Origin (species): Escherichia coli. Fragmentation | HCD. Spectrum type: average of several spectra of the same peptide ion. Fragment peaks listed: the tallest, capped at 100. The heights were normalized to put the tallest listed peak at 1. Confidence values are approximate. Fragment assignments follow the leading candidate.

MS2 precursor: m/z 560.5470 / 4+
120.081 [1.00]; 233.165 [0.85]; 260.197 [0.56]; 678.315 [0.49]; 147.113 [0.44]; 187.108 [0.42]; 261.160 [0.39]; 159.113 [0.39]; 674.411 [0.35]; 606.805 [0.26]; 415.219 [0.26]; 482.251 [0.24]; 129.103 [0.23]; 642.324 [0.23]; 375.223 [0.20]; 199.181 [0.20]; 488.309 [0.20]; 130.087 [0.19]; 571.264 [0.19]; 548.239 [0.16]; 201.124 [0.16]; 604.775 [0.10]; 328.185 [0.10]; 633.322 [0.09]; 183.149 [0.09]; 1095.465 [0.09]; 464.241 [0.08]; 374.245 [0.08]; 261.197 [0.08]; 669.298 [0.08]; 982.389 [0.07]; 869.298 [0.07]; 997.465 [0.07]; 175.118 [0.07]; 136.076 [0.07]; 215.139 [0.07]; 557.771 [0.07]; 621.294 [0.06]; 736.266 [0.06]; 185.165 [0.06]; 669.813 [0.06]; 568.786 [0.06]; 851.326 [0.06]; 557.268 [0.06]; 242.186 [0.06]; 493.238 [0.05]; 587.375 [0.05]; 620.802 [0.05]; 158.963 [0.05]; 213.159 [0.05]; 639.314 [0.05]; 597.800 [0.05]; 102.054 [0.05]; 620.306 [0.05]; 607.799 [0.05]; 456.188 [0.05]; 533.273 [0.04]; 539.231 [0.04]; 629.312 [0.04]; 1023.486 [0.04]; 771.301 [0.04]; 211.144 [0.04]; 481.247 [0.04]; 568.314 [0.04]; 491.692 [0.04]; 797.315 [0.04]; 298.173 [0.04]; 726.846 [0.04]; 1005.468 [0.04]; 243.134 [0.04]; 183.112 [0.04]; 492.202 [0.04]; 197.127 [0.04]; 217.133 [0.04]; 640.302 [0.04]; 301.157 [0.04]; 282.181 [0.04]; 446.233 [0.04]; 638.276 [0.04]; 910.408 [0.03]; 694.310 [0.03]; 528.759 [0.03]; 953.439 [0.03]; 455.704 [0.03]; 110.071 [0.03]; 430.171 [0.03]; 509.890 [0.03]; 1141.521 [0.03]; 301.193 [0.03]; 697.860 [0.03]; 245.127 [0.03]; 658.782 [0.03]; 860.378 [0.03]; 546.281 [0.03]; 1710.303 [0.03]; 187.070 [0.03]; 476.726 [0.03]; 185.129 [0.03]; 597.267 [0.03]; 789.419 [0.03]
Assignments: [(120.08, "Imm-F"), (129.10, "y1-H2O"), (130.09, "y1-NH3"), (147.11, "y1"), (233.17, "a2"), (242.19, "y2-H2O"), (260.20, "y2"), (261.16, "b2"), (261.20, "y2 isotope"), (298.17, "int. PIS"), (328.19, "int. VID"), (374.25, "b3"), (375.22, "y3"), (415.22, "int. SVID"), (488.31, "y4"), (587.38, "y5"), (674.41, "y6")]
Possible identities:
* FILLDEPFAGVDPISVIDIK with a potassium ion in place of a proton (+37.956 Da); the site is not settled, probability 0.90
Organism: Escherichia coli